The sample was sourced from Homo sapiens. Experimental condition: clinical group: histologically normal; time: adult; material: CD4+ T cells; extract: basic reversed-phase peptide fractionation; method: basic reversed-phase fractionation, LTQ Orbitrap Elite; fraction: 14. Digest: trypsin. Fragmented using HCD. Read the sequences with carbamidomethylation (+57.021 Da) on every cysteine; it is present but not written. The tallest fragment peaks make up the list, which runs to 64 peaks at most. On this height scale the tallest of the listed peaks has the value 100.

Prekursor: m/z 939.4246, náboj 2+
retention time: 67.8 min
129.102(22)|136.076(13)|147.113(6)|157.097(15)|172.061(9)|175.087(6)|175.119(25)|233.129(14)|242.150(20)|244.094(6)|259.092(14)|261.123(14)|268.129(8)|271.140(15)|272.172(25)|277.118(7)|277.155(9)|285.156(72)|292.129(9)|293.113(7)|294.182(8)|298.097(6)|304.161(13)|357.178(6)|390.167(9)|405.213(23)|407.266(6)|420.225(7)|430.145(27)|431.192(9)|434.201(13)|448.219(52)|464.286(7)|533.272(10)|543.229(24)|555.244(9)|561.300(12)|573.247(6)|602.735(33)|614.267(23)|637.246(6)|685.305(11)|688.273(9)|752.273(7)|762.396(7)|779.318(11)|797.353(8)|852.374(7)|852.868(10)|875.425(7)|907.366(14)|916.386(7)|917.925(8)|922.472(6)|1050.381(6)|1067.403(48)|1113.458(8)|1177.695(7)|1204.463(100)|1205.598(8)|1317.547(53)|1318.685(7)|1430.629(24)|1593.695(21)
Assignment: [Carbamyl]-IQYLIHCQWCEER
Est. probability: 99%
Runners-up: -
Formula: C81H120N24O24S2
Theoretical neutral mass: 1876.8349 Da
Mass error: -0.1 ppm
Backbone bonds with an ion: 10 of 12
Protein's organism: Homo sapiens
Order taken from the database: W9-E11
Matched peaks: {"a1": 129.10, "imm(Y)": 136.08, "b1": 157.10, "y1": 175.12, "internal EE": 259.09, "b2-NH3": 268.13, "internal YL": 277.16, "b2": 285.16, "internal QY": 292.13, "internal HC": 298.10, "y2": 304.16, "internal QYL": 405.21, "a3": 420.23, "b3-NH3": 431.19, "b3": 448.22, "b4": 561.30, "y8(2+)": 602.74, "y5": 779.32, "y11(2+)": 797.35, "b12(2+)": 852.37, "y12-NH3(2+)": 852.87, "y6": 907.37, "y7-NH3": 1050.38, "y7": 1067.40, "y8": 1204.46, "y9": 1317.55, "y10": 1430.63, "y11": 1593.70}